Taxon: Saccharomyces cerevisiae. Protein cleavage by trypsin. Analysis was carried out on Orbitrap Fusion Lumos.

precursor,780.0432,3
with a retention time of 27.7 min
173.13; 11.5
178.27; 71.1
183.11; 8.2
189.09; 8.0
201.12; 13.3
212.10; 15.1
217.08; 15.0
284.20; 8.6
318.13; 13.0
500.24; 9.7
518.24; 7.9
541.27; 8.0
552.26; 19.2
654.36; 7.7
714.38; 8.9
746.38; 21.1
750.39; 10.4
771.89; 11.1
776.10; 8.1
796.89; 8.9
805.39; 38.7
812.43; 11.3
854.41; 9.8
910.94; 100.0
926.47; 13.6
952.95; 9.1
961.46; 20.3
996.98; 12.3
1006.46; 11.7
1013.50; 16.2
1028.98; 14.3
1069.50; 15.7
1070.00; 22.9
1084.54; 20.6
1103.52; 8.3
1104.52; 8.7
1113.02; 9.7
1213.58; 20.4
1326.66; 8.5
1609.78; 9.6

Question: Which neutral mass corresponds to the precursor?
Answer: In daltons, 2337.108, from (m/z − 1.00728) × 3.

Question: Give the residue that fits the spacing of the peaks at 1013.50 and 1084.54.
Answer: Observed difference: 71.04. Matching residue: alanine (A). Residue mass: 71.04.

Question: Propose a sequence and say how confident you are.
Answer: LSSETPNPDAIEASNGTIQEHK (prob. 99%)

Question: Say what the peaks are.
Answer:
541.27: y4
654.36: y5
812.43: y7
926.47: y8
1013.50: y9
1084.54: y10
1213.58: y11
1326.66: y12
1609.78: y15
805.39: y15++
910.94: y17++
961.46: y18++
1069.50: y20++
1113.02: y21++
201.12: b2
518.24: b5
796.89: y15-NH3++
952.95: y18-NH3++
1104.52: y21-NH3++
183.11: b2-H2O
500.24: b5-H2O
173.13: a2
189.09: internal-SE-CO
212.10: internal-PN
217.08: internal-SE
318.13: internal-SET
1070.00: y20++ isotope

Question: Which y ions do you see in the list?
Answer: y4, y5, y7, y8, y9, y10, y11, y12, y15, y17, y18, y20 and y21.